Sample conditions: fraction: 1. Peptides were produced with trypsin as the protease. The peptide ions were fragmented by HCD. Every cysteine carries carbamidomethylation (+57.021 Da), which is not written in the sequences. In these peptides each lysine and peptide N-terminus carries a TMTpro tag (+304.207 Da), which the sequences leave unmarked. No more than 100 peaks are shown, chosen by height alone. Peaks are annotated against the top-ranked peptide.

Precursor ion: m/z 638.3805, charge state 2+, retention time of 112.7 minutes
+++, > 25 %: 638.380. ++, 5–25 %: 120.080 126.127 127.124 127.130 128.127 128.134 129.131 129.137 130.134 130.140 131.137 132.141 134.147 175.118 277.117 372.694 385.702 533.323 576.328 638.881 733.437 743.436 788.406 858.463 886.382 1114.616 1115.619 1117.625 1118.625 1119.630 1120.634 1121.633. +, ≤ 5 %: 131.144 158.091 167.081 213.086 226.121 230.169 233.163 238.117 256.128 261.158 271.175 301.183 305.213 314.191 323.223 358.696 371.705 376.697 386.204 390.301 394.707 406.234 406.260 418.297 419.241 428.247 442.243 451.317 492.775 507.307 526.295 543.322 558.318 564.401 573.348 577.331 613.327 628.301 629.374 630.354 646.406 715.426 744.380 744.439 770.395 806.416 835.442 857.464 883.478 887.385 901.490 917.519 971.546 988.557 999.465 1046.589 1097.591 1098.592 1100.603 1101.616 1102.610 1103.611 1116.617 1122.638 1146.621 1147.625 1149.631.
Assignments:
* 175.118 = y1+
* 543.322 = y5+
* 630.354 = y6+
* 743.436 = y7+
* 858.463 = y8+
* 418.297 = b1+
* 533.323 = b2+
* 646.406 = b3+
* 733.437 = b4+
* 917.519 = b6+
* 988.557 = b7+
* 158.091 = y1-NH3+
* 271.175 = y2-NH3+
* 526.295 = y5-NH3+
* 613.327 = y6-NH3+
* 715.426 = b4-H2O+
* 390.301 = a1+
* 629.374 = precursor-H2O++
* 638.380 = precursor++
* 238.117 = internal PSA-H2O
* 256.128 = internal PSA
* 305.213 = cleaved tag
* 126.127 = reporter ion
* 127.124 = reporter ion
* 127.130 = reporter ion
* 128.127 = reporter ion
* 128.134 = reporter ion
* 129.131 = reporter ion
* 129.137 = reporter ion
* 130.134 = reporter ion
* 130.140 = reporter ion
* 131.137 = reporter ion
* 131.144 = reporter ion
* 132.141 = reporter ion
* 134.147 = reporter ion
* 638.881 = precursor++ isotope
* 744.439 = y7+ isotope
Possible peptides:
1) IDISPSALR (0.99)
Modified residues: only the fixed ones; Theoretical neutral mass: 1274.7519 Da; Share of listed intensity explained: 56%; Backbone bonds with an ion: 7 of 8; Neutral mass: 1274.746 Da